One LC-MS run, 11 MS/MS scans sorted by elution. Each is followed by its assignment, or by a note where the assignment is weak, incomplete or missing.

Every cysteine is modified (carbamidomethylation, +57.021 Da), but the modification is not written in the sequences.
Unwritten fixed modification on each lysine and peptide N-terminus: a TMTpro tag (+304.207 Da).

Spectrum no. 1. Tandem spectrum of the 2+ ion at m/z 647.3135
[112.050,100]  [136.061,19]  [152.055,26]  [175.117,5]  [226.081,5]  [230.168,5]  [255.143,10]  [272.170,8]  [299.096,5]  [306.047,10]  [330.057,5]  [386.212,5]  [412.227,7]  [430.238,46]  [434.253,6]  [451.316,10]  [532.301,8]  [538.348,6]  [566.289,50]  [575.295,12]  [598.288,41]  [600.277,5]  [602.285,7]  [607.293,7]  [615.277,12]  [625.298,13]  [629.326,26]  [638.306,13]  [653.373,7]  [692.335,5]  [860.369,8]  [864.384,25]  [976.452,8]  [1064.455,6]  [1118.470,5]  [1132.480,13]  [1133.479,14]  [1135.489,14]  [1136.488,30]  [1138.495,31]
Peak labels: 175.117 y1, 272.170 y2, 860.369 y6, 434.253 b1, 255.143 y2-NH3, 638.306 precursor-H2O^2
First choice: ETLMY(ph)PR [possible, 45%]; or ET(ph)LMYPR [unlikely, 20%]

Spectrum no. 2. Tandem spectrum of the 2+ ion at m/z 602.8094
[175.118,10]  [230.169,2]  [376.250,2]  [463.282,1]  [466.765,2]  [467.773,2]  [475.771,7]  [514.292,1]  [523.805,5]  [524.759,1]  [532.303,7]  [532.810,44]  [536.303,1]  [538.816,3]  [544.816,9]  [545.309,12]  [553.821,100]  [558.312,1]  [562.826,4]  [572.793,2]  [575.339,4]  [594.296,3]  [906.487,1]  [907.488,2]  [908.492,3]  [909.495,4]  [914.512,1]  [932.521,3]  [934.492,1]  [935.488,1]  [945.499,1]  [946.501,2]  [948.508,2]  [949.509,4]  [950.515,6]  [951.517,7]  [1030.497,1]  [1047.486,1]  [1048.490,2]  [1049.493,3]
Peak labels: 175.118 y1, 575.339 y4, 376.250 b1, 463.282 b2, 1030.497 b6, 558.312 y4-NH3, 532.303 b3-H3PO4, 932.521 b6-H3PO4, 466.765 b6-H3PO4^2, 553.821 precursor-H3PO4^2, 594.296 precursor-NH3^2
First choice: ASS(ph)PFRR [possible, 60%]

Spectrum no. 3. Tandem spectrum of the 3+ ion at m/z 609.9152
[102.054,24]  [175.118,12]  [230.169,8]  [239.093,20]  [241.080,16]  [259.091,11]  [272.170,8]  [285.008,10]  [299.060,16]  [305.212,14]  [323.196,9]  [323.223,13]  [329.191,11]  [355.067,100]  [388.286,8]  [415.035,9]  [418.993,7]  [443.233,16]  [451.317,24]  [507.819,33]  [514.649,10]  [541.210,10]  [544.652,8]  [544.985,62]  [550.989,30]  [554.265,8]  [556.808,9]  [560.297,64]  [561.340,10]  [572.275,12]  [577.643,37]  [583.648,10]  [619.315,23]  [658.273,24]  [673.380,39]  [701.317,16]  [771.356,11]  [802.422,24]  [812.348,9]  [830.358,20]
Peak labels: 175.118 y1, 541.210 y4, 658.273 b3, 771.356 b4, 329.191 y3-H3PO4, 443.233 y4-H3PO4, 572.275 y5-H3PO4, 701.317 y6-H3PO4, 830.358 y7-H3PO4, 560.297 b3-H3PO4, 673.380 b4-H3PO4, 802.422 b5-H3PO4, 102.054 E immonium, 305.212 intact tag
First choice: AS(ph)DLEEEENAT(ph)R [confident, 98%]
Modified residues: phosphorylation on S2 and phosphorylation on T11
Molecular formula: C61[13C]7H113N17[15N]2O35P2
Precursor error: -3.3 ppm
Matched intensity: 37%
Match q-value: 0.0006

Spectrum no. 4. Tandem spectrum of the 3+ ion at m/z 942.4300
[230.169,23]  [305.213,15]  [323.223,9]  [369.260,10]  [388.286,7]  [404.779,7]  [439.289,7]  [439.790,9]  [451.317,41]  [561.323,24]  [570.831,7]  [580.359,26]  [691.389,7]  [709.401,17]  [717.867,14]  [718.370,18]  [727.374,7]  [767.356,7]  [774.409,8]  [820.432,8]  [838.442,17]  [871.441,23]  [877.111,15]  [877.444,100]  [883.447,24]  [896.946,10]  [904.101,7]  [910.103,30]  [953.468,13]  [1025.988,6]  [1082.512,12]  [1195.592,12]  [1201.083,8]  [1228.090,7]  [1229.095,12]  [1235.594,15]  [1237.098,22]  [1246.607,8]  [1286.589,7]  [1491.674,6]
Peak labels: 451.317 y1, 580.359 y2, 709.401 y3, 838.442 y4, 953.468 y5, 1082.512 y6, 1195.592 y7, 369.260 b1^2, 404.779 b2^2, 691.389 y3-H2O, 820.432 y4-H2O, 439.289 b3-H3PO4^2, 561.323 b5-H3PO4^2, 305.213 intact tag
First choice: KAS(ph)EDES(ph)DLEDEEEK [confident, 98%]
Modified residues: phosphorylation on S3 and phosphorylation on S7
Molecular formula: C93[13C]21H186N20[15N]6O51P2
Precursor error: -2.8 ppm
Matched intensity: 34%
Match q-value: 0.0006

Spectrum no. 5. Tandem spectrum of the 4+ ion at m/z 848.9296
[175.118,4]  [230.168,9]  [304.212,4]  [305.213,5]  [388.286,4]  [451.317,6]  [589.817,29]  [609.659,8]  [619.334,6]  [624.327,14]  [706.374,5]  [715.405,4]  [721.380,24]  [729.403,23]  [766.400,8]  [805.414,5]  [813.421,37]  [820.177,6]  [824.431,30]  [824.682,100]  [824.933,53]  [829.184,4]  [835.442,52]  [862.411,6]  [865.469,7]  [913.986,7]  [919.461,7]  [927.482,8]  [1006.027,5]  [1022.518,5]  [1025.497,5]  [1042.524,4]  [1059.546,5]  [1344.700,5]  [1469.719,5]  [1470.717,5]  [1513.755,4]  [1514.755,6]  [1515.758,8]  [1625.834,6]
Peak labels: 175.118 y1, 304.212 y2^2, 589.817 y7^2, 862.411 y12^2, 619.334 b3, 766.400 b4, 865.469 b5, 1025.497 b6, 729.403 b7^2, 835.442 b9^2, 927.482 b11^2, 624.327 y8-H3PO4^2, 1344.700 y9-H3PO4, 721.380 y10-H3PO4^2, 1625.834 y12-H3PO4, 813.421 y12-H3PO4^2, 919.461 y14-H3PO4^2, 824.431 precursor-H3PO4^4, 805.414 internal CKPD, 305.213 intact tag, 824.682 precursor-H3PO4^4+i, 824.933 precursor-H3PO4^4+2i
First choice: NEAFVCKPDPSPPS(ph)PSEEEKR [confident, 98%]
Modified residues: phosphorylation on S14
Molecular formula: C126[13C]21H234N31[15N]6O49PS
Precursor error: -1.4 ppm
Matched intensity: 81%
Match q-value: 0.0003

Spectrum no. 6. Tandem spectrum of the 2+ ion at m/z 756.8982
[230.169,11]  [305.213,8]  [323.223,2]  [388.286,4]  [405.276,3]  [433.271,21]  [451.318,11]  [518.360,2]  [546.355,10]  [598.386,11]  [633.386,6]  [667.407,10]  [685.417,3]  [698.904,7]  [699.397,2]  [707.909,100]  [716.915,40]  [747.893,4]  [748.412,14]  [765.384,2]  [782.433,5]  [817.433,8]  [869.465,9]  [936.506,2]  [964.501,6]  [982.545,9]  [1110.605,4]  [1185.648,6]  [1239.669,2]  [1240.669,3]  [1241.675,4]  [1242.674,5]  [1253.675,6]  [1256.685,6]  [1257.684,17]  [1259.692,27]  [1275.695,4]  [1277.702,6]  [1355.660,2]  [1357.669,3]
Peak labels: 451.318 y1, 598.386 y2, 765.384 y3, 433.271 b1, 546.355 b2, 633.386 b3, 748.412 b4, 667.407 y3-H3PO4, 782.433 y4-H3PO4, 869.465 y5-H3PO4, 982.545 y6-H3PO4, 817.433 b5-H3PO4, 964.501 b6-H3PO4, 405.276 a1, 518.360 a2, 707.909 precursor-H3PO4^2, 747.893 precursor-H2O^2, 305.213 intact tag
First choice: QLSDS(ph)FK [confident, 99%]
Modified residues: phosphorylation on S5
Molecular formula: C52[13C]14H108N11[15N]4O22P
Precursor error: -4.2 ppm
Matched intensity: 59%
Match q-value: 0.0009

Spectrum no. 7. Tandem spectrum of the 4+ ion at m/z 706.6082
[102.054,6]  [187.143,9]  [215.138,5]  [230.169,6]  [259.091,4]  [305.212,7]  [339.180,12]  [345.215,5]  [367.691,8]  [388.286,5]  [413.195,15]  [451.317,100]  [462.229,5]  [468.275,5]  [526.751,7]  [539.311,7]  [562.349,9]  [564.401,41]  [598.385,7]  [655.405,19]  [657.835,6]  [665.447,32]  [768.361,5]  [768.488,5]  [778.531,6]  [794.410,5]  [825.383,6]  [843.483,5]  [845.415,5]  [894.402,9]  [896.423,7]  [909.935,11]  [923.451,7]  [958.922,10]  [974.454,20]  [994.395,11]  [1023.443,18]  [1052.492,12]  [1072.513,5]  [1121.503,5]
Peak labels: 451.317 y1, 564.401 y2, 665.447 y3, 778.531 y4, 468.275 b1, 539.311 b2, 994.395 b6, 894.402 b14^2, 958.922 b15^2, 1023.443 b16^2, 768.361 b4-H3PO4, 825.383 b5-H3PO4, 896.423 b6-H3PO4, 845.415 b14-H3PO4^2, 909.935 b15-H3PO4^2, 974.454 b16-H3PO4^2, 1121.503 b18-H2O^2, 187.143 internal LT-CO, 215.138 internal LT, 259.091 internal EE, 102.054 E immonium, 305.212 intact tag
First choice: YACS(ph)GAPGRPSGLEEELTLK [confident, 98%]
Modified residues: phosphorylation on S4
Molecular formula: C107[13C]14H198N27[15N]4O41PS
Precursor error: -4.7 ppm
Matched intensity: 70%
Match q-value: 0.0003

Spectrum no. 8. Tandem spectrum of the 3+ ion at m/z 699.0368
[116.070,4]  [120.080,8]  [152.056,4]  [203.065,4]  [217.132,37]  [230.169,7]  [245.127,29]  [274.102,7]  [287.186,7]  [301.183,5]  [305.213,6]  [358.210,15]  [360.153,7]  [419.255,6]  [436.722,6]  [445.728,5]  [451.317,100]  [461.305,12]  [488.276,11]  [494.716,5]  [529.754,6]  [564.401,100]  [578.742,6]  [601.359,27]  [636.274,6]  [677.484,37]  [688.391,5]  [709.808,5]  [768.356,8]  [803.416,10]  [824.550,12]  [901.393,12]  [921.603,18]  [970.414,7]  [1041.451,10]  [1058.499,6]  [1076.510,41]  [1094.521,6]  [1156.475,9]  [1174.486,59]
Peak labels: 451.317 y1, 564.401 y2, 677.484 y3, 824.550 y4, 921.603 y5, 461.305 y5^2, 419.255 b1, 901.393 b5, 1174.486 b8, 488.276 b2-H3PO4, 601.359 b3-H3PO4, 688.391 b4-H3PO4, 768.356 b4-H2O, 803.416 b5-H3PO4, 970.414 b6-H2O, 1041.451 b7-H2O, 1076.510 b8-H3PO4, 1156.475 b8-H2O, 203.065 internal SD, 217.132 internal PF-CO, 245.127 internal PF, 274.102 internal DSA, 358.210 internal PFL, 360.153 internal DPF, 120.080 F immonium, 305.213 intact tag
First choice: NS(ph)LSDSADPFLIK [confident, 98%]
Modified residues: phosphorylation on S2
Molecular formula: C78[13C]14H150N17[15N]4O31P
Precursor error: -0.5 ppm
Matched intensity: 88%
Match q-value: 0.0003

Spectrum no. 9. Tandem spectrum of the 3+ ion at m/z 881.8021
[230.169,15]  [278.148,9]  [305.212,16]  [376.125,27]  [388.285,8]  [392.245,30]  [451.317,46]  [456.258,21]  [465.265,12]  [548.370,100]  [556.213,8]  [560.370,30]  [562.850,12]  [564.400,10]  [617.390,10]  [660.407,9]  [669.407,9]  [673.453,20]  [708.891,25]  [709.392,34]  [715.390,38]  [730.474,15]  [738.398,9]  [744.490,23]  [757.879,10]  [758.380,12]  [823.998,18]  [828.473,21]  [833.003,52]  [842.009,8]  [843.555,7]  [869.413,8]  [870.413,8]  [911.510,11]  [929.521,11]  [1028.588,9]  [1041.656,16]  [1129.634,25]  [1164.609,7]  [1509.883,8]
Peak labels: 451.317 y1, 548.370 y2, 757.879 y10^2, 392.245 b1, 715.390 b4, 828.473 b5, 929.521 b6, 1028.588 b7, 1129.634 b8, 617.390 y3-H3PO4, 730.474 y4-H3PO4, 843.555 y5-H3PO4, 1041.656 y7-H3PO4, 708.891 y10-H3PO4^2, 911.510 b6-H2O, 376.125 internal PPT(ph), 305.212 intact tag, 709.392 y10-H3PO4^2+i, 758.380 y10^2+i
First choice: SPPEITVTPPT(ph)PTLLS(ph)PK [probable, 95%]
Modified residues: phosphorylation on T11 and phosphorylation on S16
Molecular formula: C102[13C]14H195N21[15N]4O39P2
Precursor error: -1.0 ppm
Matched intensity: 61%
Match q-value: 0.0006

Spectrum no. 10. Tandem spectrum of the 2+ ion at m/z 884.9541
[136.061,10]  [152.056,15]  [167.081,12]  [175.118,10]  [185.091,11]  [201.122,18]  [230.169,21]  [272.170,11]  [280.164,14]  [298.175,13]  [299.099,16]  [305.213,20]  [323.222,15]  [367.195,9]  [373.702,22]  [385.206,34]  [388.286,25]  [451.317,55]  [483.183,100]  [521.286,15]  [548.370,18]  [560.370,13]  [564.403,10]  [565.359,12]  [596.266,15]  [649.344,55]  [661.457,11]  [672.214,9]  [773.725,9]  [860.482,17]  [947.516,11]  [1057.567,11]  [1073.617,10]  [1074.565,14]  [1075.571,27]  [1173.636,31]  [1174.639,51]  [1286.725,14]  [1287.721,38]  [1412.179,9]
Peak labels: 299.099 y2, 483.183 y4, 596.266 y5, 521.286 b2, 649.344 b3, 1074.565 b7, 1173.636 b8, 1286.725 b9, 201.122 y2-H3PO4, 385.206 y4-H3PO4, 280.164 internal PLS-H2O, 298.175 internal PLS, 305.213 intact tag
First choice: SEQPLSQVLPSLS(ph) [possible, 55%]; or SEQPLSQVLPS(ph)LS [possible, 40%]

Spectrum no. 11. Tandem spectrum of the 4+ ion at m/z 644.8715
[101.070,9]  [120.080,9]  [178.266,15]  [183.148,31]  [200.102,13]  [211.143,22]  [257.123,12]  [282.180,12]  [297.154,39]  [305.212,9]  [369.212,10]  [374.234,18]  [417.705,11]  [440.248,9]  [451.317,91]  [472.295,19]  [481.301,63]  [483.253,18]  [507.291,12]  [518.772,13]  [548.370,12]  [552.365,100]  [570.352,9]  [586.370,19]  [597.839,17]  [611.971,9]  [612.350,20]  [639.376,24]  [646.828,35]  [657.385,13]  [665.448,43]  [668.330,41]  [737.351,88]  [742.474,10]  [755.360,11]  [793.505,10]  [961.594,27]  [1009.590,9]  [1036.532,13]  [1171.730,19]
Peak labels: 451.317 y1, 552.365 y2, 665.448 y3, 793.505 y4, 961.594 y6, 481.301 y6^2, 1171.730 y8, 586.370 y8^2, 668.330 b3, 755.360 b4, 1036.532 b7, 472.295 y6-H2O^2, 570.352 b3-H3PO4, 657.385 b4-H3PO4, 737.351 b4-H2O, 1009.590 b8-H3PO4, 183.148 internal PL-CO, 200.102 internal AQ, 211.143 internal PL, 257.123 internal AQG, 282.180 internal PLA, 297.154 internal PAQ, 369.212 internal SPLA, 507.291 internal PLPAQ, 101.070 Q immonium, 305.212 intact tag
First choice: S(ph)PVSPLAAQGIPLPAQLTK [confident, 99%]
Modified residues: phosphorylation on S1
Molecular formula: C102[13C]14H197N24[15N]4O34P
Precursor error: -2.6 ppm
Matched intensity: 77%
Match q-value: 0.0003

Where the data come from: Conditions of this sample: fraction: 1. Cleaved with trypsin. Frag. method: HCD.